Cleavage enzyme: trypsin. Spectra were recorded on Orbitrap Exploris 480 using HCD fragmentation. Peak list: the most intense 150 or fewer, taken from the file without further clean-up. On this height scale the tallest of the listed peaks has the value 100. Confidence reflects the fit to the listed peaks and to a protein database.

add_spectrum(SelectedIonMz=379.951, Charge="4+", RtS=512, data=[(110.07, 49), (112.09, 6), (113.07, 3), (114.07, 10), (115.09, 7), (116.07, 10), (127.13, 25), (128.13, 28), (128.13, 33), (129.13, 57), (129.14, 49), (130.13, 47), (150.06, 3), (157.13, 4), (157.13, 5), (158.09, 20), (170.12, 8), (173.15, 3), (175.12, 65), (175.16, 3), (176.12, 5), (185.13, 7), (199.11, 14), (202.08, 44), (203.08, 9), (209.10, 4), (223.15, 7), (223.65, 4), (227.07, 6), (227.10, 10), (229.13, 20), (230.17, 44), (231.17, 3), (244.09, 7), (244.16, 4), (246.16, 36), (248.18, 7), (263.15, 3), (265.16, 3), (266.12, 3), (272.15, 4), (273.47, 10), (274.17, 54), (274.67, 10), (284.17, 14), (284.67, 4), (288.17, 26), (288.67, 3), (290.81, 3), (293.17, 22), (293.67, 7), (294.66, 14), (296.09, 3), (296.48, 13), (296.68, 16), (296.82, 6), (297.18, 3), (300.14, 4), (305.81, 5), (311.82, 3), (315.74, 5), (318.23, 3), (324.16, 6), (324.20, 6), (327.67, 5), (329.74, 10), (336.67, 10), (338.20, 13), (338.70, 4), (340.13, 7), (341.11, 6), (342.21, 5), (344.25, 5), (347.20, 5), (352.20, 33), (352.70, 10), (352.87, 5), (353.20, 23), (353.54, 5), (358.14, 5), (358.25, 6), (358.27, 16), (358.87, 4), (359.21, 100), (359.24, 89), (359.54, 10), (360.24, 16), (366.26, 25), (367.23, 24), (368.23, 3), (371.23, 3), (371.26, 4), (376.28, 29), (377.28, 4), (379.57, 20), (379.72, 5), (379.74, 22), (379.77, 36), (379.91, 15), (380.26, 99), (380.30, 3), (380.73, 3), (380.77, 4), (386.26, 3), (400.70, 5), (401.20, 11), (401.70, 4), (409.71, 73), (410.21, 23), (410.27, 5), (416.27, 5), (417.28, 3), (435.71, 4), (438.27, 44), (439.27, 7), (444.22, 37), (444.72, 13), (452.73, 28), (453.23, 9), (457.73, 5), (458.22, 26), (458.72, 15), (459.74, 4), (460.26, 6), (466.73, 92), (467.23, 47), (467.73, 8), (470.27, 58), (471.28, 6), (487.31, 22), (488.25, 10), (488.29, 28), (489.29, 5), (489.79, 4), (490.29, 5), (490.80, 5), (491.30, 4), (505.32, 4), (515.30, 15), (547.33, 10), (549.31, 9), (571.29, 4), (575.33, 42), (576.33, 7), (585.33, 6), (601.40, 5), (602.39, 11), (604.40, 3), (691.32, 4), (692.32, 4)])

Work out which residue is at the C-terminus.
Arginine (R)

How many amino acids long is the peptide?
Number of residues: 11.

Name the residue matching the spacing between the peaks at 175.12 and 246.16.
Here the gap is 71.04, a match for alanine (A) with its residue mass of 71.04.

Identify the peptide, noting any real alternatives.
1) (+229.16)-HAHQDNPELAR	very strong

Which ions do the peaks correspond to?
466.73 is b6^2 | 359.24 is y3 | 409.71 is b5^2 | 175.12 is y1 | 470.27 is y4-H2O | 129.13 is tag reporter | 110.07 is imm. H | 129.14 is tag reporter | 130.13 is tag reporter | 467.23 is b6^2 13C | 438.27 is b2 | 230.17 is tag ion | 575.33 is b3 | 246.16 is y2 | 128.13 is tag reporter | 352.20 is b4^2 | 128.13 is tag reporter | 288.17 is b3^2 | 458.22 is b6-NH3^2 | 127.13 is tag reporter | 367.23 is b1 | 410.21 is b5^2 13C | 293.17 is y5^2 | 229.13 is y2-NH3 | 158.09 is y1-NH3 | 360.24 is y3 13C | 458.72 is b6-NH3^2 13C | 199.11 is internal PE-CO | 284.17 is y5-H2O^2 | 401.20 is b5-NH3^2 | 227.10 is internal PE | 352.70 is b4^2 13C | 547.33 is a3 | 273.47 is b5^3 | 467.73 is b6^2 13C2 | 576.33 is b3 13C | 244.09 is internal QD | 439.27 is b2 13C | 185.13 is internal LA | 293.67 is y5^2 13C | 585.33 is y5 | 471.28 is y4-H2O 13C | 112.09 is imm. R-NH3 | 457.73 is b6-H2O^2 | 157.13 is internal LA-CO | 400.70 is b5-H2O^2 | 176.12 is y1 13C | 358.14 is internal QDN | 410.27 is a2 | 342.21 is y3-NH3 | 401.70 is b5-NH3^2 13C | 284.67 is y5-H2O^2 13C | 209.10 is internal AH | 266.12 is internal HQ | 368.23 is b1 13C | 231.17 is tag ion 13C | 288.67 is b3^2 13C

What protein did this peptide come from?
Peptidoglycan synthetase (EG352_20395, A0AAD1DXH0, Chryseobacterium indologenes), residues 71 to 81 (not unique: other genes encoding it, 1).